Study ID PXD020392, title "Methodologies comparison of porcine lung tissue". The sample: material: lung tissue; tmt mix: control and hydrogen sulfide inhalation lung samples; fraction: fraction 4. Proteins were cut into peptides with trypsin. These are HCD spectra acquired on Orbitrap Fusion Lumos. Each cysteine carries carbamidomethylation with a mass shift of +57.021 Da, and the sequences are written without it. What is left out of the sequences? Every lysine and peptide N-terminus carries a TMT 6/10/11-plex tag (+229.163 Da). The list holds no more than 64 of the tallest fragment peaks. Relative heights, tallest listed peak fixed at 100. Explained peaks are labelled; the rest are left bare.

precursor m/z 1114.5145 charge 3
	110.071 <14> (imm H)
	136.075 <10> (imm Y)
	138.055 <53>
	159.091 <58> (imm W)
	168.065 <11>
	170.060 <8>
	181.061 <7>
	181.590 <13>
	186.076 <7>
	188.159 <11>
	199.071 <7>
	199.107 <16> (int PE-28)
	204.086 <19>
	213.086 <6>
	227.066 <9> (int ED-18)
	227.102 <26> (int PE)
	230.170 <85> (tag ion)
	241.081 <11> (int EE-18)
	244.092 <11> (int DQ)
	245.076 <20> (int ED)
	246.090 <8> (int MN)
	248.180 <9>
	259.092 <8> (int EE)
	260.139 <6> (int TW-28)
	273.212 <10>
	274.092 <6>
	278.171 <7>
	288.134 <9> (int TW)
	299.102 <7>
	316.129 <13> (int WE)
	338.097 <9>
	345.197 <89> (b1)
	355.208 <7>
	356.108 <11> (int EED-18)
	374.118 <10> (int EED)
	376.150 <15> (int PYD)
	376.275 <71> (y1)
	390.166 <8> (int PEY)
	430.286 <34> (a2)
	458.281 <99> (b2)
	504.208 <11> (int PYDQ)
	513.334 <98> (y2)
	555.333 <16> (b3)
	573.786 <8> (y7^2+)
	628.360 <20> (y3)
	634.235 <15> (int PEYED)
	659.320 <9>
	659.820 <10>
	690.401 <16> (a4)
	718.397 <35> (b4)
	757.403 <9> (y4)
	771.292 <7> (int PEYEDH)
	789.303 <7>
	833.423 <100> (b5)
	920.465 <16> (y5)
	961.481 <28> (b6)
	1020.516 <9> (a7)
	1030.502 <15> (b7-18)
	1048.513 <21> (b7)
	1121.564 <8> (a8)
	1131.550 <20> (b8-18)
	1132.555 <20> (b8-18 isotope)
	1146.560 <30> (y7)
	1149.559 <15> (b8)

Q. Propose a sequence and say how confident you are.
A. DLPYDQSTWEEDEMNIPEYEDHK
Confidence: secure
Alternatives: none found

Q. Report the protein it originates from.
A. Chromodomain-helicase-DNA-binding protein 3 isoform X2 (A0A480HQ26), residues 707 to 729 (other genes whose proteins hold it: 28).

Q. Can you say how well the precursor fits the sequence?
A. That is an error of +2.8 ppm, since the calculated m/z is 1114.5114.